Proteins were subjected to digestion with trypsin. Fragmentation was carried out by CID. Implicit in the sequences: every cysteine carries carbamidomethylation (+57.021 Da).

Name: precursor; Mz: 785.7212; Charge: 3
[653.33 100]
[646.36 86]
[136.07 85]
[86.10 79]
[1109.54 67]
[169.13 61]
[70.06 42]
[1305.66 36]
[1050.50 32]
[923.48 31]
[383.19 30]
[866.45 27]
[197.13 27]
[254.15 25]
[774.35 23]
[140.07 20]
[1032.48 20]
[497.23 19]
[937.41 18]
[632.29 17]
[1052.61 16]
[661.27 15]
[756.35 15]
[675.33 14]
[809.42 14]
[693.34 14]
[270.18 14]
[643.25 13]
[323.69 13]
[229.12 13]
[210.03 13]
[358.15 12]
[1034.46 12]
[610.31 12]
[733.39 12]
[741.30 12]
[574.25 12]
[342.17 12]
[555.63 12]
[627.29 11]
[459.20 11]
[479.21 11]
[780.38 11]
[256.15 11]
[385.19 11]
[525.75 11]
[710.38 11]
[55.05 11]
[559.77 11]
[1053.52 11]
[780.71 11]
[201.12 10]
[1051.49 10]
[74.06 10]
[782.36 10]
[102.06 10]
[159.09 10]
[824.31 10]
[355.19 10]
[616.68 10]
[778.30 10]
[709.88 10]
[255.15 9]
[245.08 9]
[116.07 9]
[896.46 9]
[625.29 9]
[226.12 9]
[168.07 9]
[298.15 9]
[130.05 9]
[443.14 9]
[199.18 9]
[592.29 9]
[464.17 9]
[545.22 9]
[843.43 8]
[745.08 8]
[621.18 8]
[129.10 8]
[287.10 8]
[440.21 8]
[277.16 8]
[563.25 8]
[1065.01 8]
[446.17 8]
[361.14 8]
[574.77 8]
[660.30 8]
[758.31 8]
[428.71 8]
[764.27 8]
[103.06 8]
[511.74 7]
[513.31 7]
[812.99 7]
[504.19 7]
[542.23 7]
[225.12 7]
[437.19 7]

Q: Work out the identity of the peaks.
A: y5 = 646.36 | y5++ = 323.69 | y6 = 809.42 | y7 = 866.45 | y8 = 923.48 | y10 = 1109.54 | y12 = 1305.66 | y12++ = 653.33 | y13++ = 709.88 | b2 = 229.12 | b3 = 358.15 | b4 = 459.20 | b7 = 774.35 | b8 = 937.41 | b9 = 1050.50 | b7-H2O = 756.35 | b9-H2O = 1032.48 | int(PV-CO) = 169.13 | int(PV) = 197.13 | int(PQ) = 226.12 | int(DE) = 245.08 | int(PVG) = 254.15 | int(YI) = 277.16 | int(PVGE) = 383.19 | int(DTVY) = 479.21 | int(PVGEGG) = 497.23 | imm(P) = 70.06 | imm(T) = 74.06 | imm(L/I) = 86.10 | imm(E) = 102.06 | imm(Y) = 136.07

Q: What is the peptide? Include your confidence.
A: LDETDTVYIPVGEGGYPQFVR - 99%

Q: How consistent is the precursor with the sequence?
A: Theoretical m/z 785.7216; mass error -0.5 ppm.

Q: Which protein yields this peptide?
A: Membrane protease subunit, stomatin/prohibitin (hflC, I3R0Y1), residues 270 to 290.